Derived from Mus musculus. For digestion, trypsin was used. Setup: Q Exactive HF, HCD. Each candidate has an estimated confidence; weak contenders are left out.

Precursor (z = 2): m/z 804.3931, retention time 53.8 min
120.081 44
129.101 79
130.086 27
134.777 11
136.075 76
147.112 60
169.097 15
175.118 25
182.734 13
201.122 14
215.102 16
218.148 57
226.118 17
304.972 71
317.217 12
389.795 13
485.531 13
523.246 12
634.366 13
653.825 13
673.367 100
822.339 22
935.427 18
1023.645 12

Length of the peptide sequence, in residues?
It contains 14 residues.

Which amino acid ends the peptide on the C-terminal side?
Lysine, written K.

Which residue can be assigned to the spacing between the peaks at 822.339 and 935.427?
The gap amounts to 113.088; the matching residue is leucine or isoleucine (L/I) at residue mass 113.084.

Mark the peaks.
129.101	y1-H2O
130.086	y1-NH3
136.075	immonium Y
147.112	y1
201.122	y2-NH3
215.102	b2
218.148	y2
226.118	PQ internal
317.217	y3
653.825	y11^2
673.367	y6
822.339	b7
935.427	b8

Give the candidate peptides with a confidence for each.
VDSGYYHIPQMVAK
Chance of being right: 99%

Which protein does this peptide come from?
Intraflagellar transport protein 140 homolog (Ift140, E9PY46), residues 744 to 757.

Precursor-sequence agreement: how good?
The m/z calculates to 804.3980, so the error is -6.0 ppm.